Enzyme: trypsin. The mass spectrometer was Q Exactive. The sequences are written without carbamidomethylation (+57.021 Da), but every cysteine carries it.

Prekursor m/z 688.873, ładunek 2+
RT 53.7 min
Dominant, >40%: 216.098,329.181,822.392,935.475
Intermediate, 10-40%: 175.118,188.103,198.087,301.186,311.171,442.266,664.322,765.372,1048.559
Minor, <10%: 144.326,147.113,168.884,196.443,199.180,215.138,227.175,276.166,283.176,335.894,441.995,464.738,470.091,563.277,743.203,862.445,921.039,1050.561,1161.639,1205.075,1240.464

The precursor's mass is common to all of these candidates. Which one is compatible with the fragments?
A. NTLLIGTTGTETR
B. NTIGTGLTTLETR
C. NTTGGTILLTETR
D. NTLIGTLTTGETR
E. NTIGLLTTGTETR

NTLLIGTTGTETR, listed as A. Looking at matched b and y ions, we get 12 for A, 6 for B, 4 for C, 10 for D and 9 for E.

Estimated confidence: high
Peak assignments: 175.118 y1 +R | 276.166 y2 +T | 563.277 y5 +GTE | 664.322 y6 +T | 765.372 y7 +T | 822.392 y8 +G | 935.475 y9 +I | 1048.559 y10 +L | 1161.639 y11 +L | 216.098 b2 +NT | 329.181 b3 +L | 442.266 b4 +L | 198.087 b2-H2O | 311.171 b3-H2O | 188.103 a2 | 301.186 a3 | 199.180 int(LL-CO) | 215.138 int(TL) | 227.175 int(LL)